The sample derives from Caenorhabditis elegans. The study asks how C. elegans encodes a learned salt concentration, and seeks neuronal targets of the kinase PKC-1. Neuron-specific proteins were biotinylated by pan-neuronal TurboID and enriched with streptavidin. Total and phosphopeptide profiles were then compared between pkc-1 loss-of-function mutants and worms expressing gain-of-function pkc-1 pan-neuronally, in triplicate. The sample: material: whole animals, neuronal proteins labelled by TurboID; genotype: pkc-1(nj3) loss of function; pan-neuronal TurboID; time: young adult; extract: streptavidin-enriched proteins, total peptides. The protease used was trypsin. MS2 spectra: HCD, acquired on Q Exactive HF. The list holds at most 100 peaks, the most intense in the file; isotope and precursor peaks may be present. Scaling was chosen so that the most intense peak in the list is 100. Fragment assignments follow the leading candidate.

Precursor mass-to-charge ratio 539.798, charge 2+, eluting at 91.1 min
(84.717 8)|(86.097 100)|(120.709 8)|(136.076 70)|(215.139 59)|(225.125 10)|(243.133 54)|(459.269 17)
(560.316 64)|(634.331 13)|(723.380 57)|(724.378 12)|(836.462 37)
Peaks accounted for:
mz,ion
86.097,L/I immonium
136.076,Y immonium
215.139,a2
225.125,b2-18
243.133,b2
459.269,y4
560.316,y5
723.380,y6
724.378,y6+i
836.462,y7
Best match: ELLYTGNLR - 99%
Modified residues: none | Bond coverage: 4 of 8 | From protein: Cytochrome b-c1 complex subunit 1, mitochondrial (ucr-1, P98080) | Protein's organism: Caenorhabditis elegans | Residues whose order the peaks leave open: E1-L2, G6-R9